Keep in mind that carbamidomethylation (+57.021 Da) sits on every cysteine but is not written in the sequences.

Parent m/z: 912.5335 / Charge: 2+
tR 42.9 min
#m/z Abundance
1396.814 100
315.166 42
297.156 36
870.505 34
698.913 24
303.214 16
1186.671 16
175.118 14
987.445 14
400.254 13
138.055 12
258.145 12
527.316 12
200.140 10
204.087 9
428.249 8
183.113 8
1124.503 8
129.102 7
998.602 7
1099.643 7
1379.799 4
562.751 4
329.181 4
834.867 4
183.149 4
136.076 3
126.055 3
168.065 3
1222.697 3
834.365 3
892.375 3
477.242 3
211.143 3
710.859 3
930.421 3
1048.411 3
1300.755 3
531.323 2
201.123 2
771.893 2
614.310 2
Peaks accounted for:
y1	175.118
y2	303.214
y4	531.323
y7	870.505
y8	998.602
y9	1099.643
y10	1186.671
y12	1396.814
y12++	698.913
b2	201.123
b3	315.166
b4	428.249
y12-NH3	1379.799
b2-H2O	183.113
b3-H2O	297.156
a4	400.254
int. IP-CO	183.149
int. IP	211.143
int. PISTK	527.316
Proposed sequence: VTNIPISTKPIEVEKR
Confidence in the match: 99%
Runners-up: none found
Modifications: none; Precursor mass error: +0.4 ppm; Backbone bonds with an ion: 10 of 15; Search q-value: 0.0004; Protein: Transglutaminase-like domain-containing protein (DPMN_165243, A0A9D4EVQ6); Residues: 580-595; Neutral mass: 1823.052 Da
Further peaks fit a co-eluting peptide: SGIAEYSEDNAEDDLHGGMQHSQSR, charge 3, m/z 911.72; its peaks: b3 258.145, b4 329.181, y4 477.242, y8 930.421, y9 987.445, y10 1124.503

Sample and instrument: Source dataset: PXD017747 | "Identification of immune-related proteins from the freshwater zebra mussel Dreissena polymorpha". Sample organism: Dreissena polymorpha. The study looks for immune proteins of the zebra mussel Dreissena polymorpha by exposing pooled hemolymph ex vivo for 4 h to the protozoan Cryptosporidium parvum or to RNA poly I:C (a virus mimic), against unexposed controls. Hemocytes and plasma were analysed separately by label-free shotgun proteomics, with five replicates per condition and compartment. The peptides come from proteins digested with trypsin. MS/MS acquired on Q Exactive HF.